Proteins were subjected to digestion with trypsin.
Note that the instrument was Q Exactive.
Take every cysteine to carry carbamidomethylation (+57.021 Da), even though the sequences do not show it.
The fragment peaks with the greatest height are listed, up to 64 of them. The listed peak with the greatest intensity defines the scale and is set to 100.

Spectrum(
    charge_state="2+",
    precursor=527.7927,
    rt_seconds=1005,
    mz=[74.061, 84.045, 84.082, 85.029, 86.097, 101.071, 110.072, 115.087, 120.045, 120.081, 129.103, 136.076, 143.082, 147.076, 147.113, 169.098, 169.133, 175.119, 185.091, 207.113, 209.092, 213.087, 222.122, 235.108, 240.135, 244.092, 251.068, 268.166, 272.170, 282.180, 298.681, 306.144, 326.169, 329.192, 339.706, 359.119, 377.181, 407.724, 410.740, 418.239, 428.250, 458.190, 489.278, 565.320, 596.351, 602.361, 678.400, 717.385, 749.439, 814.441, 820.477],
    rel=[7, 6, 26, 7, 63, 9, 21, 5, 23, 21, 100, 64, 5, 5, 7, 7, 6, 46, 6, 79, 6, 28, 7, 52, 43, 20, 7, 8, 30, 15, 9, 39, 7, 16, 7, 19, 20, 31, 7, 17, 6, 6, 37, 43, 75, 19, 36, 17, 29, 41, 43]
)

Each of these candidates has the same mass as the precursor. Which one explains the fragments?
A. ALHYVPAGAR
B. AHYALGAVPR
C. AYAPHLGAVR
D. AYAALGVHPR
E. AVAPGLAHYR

D. Matches (b and y ions) = 1 for A, 2 for B, 6 for C, 11 for D and 1 for E.

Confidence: near certain, 99%
Ion assignments:
* 86.097 = L/I immonium
* 110.072 = H immonium
* 115.087 = int(AA-CO)
* 136.076 = Y immonium
* 143.082 = int(AA)
* 175.119 = y(1)
* 207.113 = a(2)
* 235.108 = b(2)
* 272.170 = y(2)
* 306.144 = b(3)
* 339.706 = y(6)++
* 377.181 = b(4)
* 410.740 = y(8)++
* 565.320 = y(5)
* 678.400 = y(6)
* 749.439 = y(7)
* 820.477 = y(8)